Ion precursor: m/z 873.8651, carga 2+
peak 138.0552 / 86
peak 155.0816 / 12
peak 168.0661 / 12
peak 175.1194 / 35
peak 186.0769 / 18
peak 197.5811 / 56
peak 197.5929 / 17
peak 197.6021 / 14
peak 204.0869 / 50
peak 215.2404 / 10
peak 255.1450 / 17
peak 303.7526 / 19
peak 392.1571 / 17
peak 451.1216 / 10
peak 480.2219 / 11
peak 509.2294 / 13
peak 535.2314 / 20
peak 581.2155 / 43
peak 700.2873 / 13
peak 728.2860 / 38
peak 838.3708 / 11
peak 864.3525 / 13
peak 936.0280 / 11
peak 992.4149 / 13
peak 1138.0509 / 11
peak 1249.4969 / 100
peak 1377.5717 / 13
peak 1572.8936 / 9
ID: SQGPGAPC(cam)QDVDEC(cam)AR (confidence 0.90)
PTMs: carbamidomethylation on C8 and carbamidomethylation on C14; Molecular formula: C67H107N23O28S2; Precursor error: +3.4 ppm; Matched intensity: 28%; Backbone bonds with an ion: 5 of 15; Protein's organism: Equus caballus; Observed mass: 1745.716 Da; Order not fixed by the main ion series: S1-A6, P7-C8, D10-D12, E13-A15
Marked peaks:
175.12 → y1
480.22 → b6-H2O
535.23 → y4
864.35 → y7
992.41 → y8
1249.50 → y10

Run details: The biological material was derived from Equus caballus. Sample details: material: dental pulp of cheek tooth; extract: guanidine hydrochloride extract. The digestion used trypsin. MS instrument: Q Exactive HF.